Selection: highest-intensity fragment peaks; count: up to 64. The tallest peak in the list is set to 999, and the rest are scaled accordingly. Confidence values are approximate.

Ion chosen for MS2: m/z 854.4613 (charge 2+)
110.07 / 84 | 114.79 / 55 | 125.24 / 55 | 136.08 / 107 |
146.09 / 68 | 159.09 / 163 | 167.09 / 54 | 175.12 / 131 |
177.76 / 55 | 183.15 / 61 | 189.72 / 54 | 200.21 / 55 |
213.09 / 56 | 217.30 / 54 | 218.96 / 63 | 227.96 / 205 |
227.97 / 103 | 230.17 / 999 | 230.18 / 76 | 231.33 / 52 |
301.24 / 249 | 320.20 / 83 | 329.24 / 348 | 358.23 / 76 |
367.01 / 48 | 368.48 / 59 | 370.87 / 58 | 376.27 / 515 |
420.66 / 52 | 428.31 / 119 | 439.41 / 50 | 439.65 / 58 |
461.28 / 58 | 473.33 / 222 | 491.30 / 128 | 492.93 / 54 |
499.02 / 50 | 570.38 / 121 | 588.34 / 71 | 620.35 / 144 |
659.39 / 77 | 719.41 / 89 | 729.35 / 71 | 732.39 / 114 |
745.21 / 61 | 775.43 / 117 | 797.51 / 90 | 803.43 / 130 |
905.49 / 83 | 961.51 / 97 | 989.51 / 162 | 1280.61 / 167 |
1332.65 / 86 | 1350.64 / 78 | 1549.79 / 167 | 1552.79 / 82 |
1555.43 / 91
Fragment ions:
159.09	imm(W)
230.17	tag ion
301.24	a_1
329.24	b_1
376.27	y_1
428.31	b_2
491.30	y_2
588.34	b_3
620.35	y_3
719.41	y_4
732.39	b_5
775.43	a_6
803.43	b_6
905.49	y_5
961.51	a_7
989.51	b_7
1280.61	y_9
1332.65	b_10
Candidates:
- (tmt)-VVC(cam)SGAWVEDK(tmt) [99%]
PTMs: a TMT 6/10/11-plex tag on the N-terminus, carbamidomethylation on C3 and a TMT 6/10/11-plex tag on K11; Theoretical neutral mass: 1706.9067 Da; Precursor error: +0.8 ppm; Matched intensity: 55%; Backbone bonds with an ion: 9 of 10; Protein match: Trehalose 6-phosphate phosphatase (Tppl, Q9VM18); Organism: Drosophila melanogaster; Neutral mass: 1706.908 Da

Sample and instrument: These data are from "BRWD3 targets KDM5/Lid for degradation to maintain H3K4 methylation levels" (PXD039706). In terms of species, the sample is from Drosophila melanogaster. Experimental condition: material: embryos; time: 18-24 h after egg laying; extract: anti-HA immunoprecipitation; mixed conditions: BRWD3-HA IP and Oregon-R control IP, 3 replicates each. Digestion: trypsin. Peptides were fragmented with HCD and the spectra were recorded on Orbitrap Fusion.